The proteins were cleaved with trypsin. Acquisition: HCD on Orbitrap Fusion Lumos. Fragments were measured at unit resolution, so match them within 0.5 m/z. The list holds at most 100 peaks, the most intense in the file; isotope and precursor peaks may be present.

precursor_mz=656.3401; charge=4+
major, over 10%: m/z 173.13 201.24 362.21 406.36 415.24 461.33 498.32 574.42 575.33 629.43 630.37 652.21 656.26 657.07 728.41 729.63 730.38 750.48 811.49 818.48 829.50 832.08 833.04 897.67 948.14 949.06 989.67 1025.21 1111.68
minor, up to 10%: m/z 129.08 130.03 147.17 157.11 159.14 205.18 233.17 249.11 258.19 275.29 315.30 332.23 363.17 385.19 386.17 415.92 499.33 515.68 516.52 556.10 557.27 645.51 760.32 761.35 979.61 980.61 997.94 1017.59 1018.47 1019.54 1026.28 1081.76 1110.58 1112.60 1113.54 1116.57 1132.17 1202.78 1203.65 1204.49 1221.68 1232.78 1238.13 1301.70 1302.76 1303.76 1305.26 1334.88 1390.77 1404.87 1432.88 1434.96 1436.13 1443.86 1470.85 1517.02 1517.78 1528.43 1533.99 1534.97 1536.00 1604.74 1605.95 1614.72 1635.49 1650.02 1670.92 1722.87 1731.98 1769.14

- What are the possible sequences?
    RIDIMVTMGFARDEINDALVSQK (confidence 0.99)

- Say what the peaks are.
  147.17 y1 | 275.29 y2 | 362.21 y3 | 461.33 y4 | 574.42 y5 | 645.51 y6 | 760.32 y7 | 832.08 y15^2 | 897.67 y16^2 | 948.14 y17^2 | 385.19 b3 | 498.32 b4 | 629.43 b5 | 315.30 b5^2 | 728.41 b6 | 829.50 b7 | 415.24 b7^2 | 1017.59 b9 | 818.48 b14^2 | 989.67 b17^2 | 1025.21 b18^2 | 1081.76 b19^2 | 130.03 y1-17 | 258.19 y2-17 | 1110.58 y20-18^2 | 811.49 b7-18 | 406.36 b7-18^2 | 980.61 b17-18^2 | 652.21 precursor-18^4 | 363.17 y3 13C | 499.33 b4 13C | 630.37 b5 13C

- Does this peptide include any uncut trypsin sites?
  Count: 2. Location: after R1 and R12.

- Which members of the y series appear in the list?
  y1, y2, y3, y4, y5, y6, y7, y15, y16 and y17.

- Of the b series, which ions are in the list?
  b3, b4, b5, b6, b7, b9, b14, b17, b18 and b19.